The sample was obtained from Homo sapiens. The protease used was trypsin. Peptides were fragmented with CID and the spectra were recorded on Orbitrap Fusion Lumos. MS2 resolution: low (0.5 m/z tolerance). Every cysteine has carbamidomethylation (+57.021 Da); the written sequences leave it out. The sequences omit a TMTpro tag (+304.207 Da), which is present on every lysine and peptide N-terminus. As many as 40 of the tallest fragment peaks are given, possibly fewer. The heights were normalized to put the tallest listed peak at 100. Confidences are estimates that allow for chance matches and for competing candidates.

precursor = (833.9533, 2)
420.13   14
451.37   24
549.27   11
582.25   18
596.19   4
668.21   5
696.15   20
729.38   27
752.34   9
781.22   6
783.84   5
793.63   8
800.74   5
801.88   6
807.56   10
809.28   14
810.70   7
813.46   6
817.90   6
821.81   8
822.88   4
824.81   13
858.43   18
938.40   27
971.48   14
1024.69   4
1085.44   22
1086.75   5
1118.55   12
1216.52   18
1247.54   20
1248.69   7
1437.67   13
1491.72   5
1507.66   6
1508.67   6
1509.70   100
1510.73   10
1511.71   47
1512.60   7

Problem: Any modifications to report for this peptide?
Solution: No, none.

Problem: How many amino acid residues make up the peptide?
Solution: 8 residues in total.

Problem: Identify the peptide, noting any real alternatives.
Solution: {"DEFLEFMK": "99%"}

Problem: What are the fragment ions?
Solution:
451.37  y1
582.25  y2
729.38  y3
858.43  y4
971.48  y5
1118.55  y6
1247.54  y7
420.13  b1
549.27  b2
696.15  b3
809.28  b4
938.40  b5
1085.44  b6
1216.52  b7
668.21  a3
824.81  precursor-H2O++
1248.69  y7 isotope

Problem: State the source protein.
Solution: Troponin C, slow skeletal and cardiac muscles (TNNC1, P63316), residues 151 to 158.

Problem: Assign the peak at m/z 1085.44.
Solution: It is b6 at m/z 1085.44: the first 6 residues (DEFLEF), charge 1+.

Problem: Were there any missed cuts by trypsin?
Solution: None.